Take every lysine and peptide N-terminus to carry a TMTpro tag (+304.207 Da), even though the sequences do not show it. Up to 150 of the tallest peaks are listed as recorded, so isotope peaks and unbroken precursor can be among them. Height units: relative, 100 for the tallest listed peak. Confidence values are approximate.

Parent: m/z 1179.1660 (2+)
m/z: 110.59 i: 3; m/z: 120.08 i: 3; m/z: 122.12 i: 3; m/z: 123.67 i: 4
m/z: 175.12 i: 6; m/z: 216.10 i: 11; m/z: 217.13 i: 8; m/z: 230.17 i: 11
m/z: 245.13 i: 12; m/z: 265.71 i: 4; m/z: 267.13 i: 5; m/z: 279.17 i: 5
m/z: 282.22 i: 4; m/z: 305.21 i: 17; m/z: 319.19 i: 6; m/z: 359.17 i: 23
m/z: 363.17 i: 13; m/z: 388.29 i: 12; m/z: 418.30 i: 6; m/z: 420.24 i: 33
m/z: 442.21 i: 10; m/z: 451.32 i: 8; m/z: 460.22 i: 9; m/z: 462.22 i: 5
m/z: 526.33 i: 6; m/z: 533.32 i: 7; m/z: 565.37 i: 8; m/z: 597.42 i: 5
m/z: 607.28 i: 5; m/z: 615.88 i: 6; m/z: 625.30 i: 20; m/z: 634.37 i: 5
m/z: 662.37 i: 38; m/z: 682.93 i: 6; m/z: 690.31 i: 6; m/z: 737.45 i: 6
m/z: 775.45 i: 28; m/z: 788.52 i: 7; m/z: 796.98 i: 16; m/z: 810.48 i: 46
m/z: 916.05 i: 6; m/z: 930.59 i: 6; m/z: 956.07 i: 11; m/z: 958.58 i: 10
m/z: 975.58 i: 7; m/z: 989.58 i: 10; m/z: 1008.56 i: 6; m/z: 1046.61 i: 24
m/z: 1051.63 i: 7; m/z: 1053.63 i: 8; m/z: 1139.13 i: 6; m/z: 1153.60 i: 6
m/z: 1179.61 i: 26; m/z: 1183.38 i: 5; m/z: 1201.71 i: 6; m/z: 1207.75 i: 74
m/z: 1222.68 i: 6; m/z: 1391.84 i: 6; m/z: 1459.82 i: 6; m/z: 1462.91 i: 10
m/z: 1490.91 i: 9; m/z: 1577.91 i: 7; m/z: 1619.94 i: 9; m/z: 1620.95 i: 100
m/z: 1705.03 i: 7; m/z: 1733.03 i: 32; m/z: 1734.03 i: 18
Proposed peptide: DIEIKPSVELPFNTF
Confidence in the match: firm, 99%
Modified residues: only the fixed ones; Molecular formula: C98[13C]14H175N19[15N]4O31; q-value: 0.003; Species: Mus musculus; Observed mass: 2356.317 Da; Specificity: one end was not made by the enzyme; Residues whose order the peaks leave open: P6-S7, P11-N13, T14-F15
Peak assignments:
m/z 267.13: y2
m/z 625.30: y5
m/z 420.24: b1
m/z 533.32: b2
m/z 662.37: b3
m/z 775.45: b4
m/z 1207.75: b5
m/z 1391.84: b7
m/z 1490.91: b8
m/z 1619.94: b9
m/z 810.48: b9(2+)
m/z 1733.03: b10
m/z 363.17: y3-H2O
m/z 634.37: a3
m/z 1462.91: a8
m/z 1705.03: a10
m/z 216.10: internal-NT
m/z 217.13: internal-PF-CO
m/z 245.13: internal-PF
m/z 359.17: internal-PFN
m/z 460.22: internal-PFNT
m/z 788.52: internal-IEIK
m/z 120.08: Imm-F
m/z 305.21: whole tag
m/z 1734.03: b10 M+1

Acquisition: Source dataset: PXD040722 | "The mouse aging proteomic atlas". Biological source: Mus musculus. Conditions of this sample: strain: C57BL/6J; genotype: wild type; mixed in run: ages 6, 15, 24 and 30 months. The proteins underwent trypsin digestion. Spectrometer: Orbitrap Fusion Lumos.